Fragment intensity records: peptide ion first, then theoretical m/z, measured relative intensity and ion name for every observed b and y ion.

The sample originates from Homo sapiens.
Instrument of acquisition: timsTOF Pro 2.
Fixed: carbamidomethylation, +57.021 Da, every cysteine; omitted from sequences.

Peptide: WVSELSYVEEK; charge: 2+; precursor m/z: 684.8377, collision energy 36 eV
276.155: 1000 y(2)
504.266: 903 y(4)
667.330: 694 y(5)
754.362: 569 y(6)
865.409: 514 b(7)
867.446: 972 y(7)
1083.520: 958 y(9)
1222.563: 139 b(10)

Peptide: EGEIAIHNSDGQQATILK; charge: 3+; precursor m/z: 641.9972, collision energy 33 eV
260.197: 453 y(2)
373.281: 352 y(3)
474.329: 208 y(4)
545.366: 321 y(5)
656.336: 767 y(12)^2
673.424: 1000 y(6)
712.878: 547 y(13)^2
748.397: 516 y(14)^2
801.483: 358 y(7)
804.939: 547 y(15)^2
858.504: 522 y(8)
869.460: 490 y(16)^2
897.971: 346 y(17)^2
973.531: 415 y(9)
1060.563: 94 y(10)
1123.501: 459 b(11)
1174.606: 63 y(11)

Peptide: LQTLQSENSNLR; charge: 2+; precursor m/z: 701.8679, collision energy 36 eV
242.150: 809 b(2)
343.198: 766 b(3)
402.246: 1000 y(3)
456.282: 415 b(4)
489.278: 489 y(4)
584.340: 649 b(5)
603.321: 585 y(5)
732.363: 287 y(6)
819.396: 606 y(7)
947.454: 649 y(8)
1060.538: 96 y(9)
1161.586: 436 y(10)

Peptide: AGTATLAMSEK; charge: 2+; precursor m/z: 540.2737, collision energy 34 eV
363.187: 878 y(3)
494.228: 1000 y(4)
565.265: 959 y(5)
678.349: 811 y(6)
779.397: 595 y(7)
850.434: 635 y(8)
951.482: 595 y(9)

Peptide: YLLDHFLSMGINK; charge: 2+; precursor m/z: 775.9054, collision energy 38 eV
374.240: 333 y(3)
390.239: 736 b(3)
431.261: 542 y(4)
762.418: 625 y(7)
789.393: 764 b(6)
909.486: 653 y(8)
1046.545: 153 y(9)
1177.571: 1000 b(10)

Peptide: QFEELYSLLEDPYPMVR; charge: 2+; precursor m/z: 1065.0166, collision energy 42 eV
274.187: 680 y(2)
276.134: 787 b(2)
405.177: 466 b(3)
502.281: 670 y(4)
534.219: 1000 b(4)
647.304: 427 b(5)
665.344: 757 y(5)
762.397: 835 y(6)
810.367: 602 b(6)
877.424: 699 y(7)
1006.466: 553 y(8)
1010.483: 543 b(8)
1119.550: 641 y(9)
1123.567: 398 b(9)
1232.634: 97 y(10)
1252.610: 262 b(10)
1319.666: 311 y(11)
1367.637: 291 b(11)

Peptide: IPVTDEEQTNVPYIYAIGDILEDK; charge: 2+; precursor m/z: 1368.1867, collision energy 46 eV
617.350: 458 y(5)
732.377: 426 y(6)
784.372: 617 b(7)
973.520: 426 y(9)
1013.479: 351 b(9)
1136.583: 1000 y(10)
1226.590: 266 b(11)

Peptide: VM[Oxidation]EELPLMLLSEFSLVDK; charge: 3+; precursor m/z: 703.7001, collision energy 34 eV
715.333: 245 b(6)
828.417: 787 b(7)
924.467: 500 y(8)
1037.551: 1000 y(9)
1072.542: 776 b(9)
1185.626: 415 b(10)
1281.676: 298 y(11)

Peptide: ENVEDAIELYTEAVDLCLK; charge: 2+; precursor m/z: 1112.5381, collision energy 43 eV
420.228: 1000 y(3)
587.231: 971 b(5)
648.339: 261 y(5)
658.268: 797 b(6)
747.407: 580 y(6)
771.352: 522 b(7)
818.444: 565 y(7)
900.395: 130 b(8)
947.487: 377 y(8)
1048.534: 667 y(9)
1211.598: 290 y(10)
1324.682: 406 y(11)
1453.724: 667 y(12)

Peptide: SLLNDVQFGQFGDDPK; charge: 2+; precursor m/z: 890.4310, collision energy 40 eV
244.166: 1000 y(2)
314.207: 896 b(3)
359.193: 552 y(3)
428.250: 698 b(4)
531.241: 1000 y(5)
543.277: 625 b(5)
642.346: 375 b(6)
678.309: 490 y(6)
770.404: 448 b(7)
806.368: 406 y(7)
863.389: 500 y(8)
917.473: 646 b(8)
1010.458: 438 y(9)
1138.516: 302 y(10)
1237.585: 219 y(11)
1249.621: 344 b(11)
1352.612: 250 y(12)
1466.655: 573 y(13)
1536.697: 510 b(14)

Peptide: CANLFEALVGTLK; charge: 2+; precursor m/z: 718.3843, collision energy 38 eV
232.075: 410 b(2)
260.197: 672 y(2)
346.118: 1000 b(3)
361.245: 806 y(3)
418.266: 492 y(4)
459.202: 313 b(4)
517.334: 627 y(5)
630.419: 396 y(6)
701.456: 463 y(7)
735.313: 485 b(6)
830.498: 403 y(8)
919.434: 492 b(8)
977.567: 575 y(9)
1090.651: 142 y(10)
1204.694: 358 y(11)

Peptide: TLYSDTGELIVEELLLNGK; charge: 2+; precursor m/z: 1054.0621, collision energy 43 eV
318.177: 746 y(3)
378.202: 955 b(3)
431.261: 806 y(4)
544.345: 612 y(5)
580.261: 134 b(5)
657.429: 134 y(6)
681.309: 537 b(6)
738.330: 716 b(7)
786.472: 672 y(7)
867.373: 552 b(8)
915.515: 343 y(8)
980.457: 866 b(9)
1014.583: 1000 y(9)
1093.541: 448 b(10)
1127.667: 896 y(10)
1240.751: 791 y(11)
1369.794: 299 y(12)
1426.815: 134 y(13)
1527.863: 522 y(14)
1563.779: 776 b(14)
1676.863: 149 b(15)

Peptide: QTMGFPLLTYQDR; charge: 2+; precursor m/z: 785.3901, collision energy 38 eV
230.114: 633 b(2)
290.146: 383 y(2)
418.175: 483 b(4)
565.244: 375 b(5)
581.268: 725 y(4)
662.297: 342 b(6)
682.315: 225 y(5)
795.400: 1000 y(6)
908.484: 275 y(7)
1005.536: 983 y(8)
1152.605: 367 y(9)
1209.626: 475 y(10)
1340.667: 417 y(11)
1441.714: 425 y(12)

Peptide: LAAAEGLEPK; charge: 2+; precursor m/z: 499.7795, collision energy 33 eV
244.166: 938 y(2)
373.208: 557 y(3)
486.292: 546 y(4)
513.267: 567 b(6)
543.314: 587 y(5)
672.356: 979 y(6)
743.393: 454 y(7)
814.430: 1000 y(8)
885.468: 722 y(9)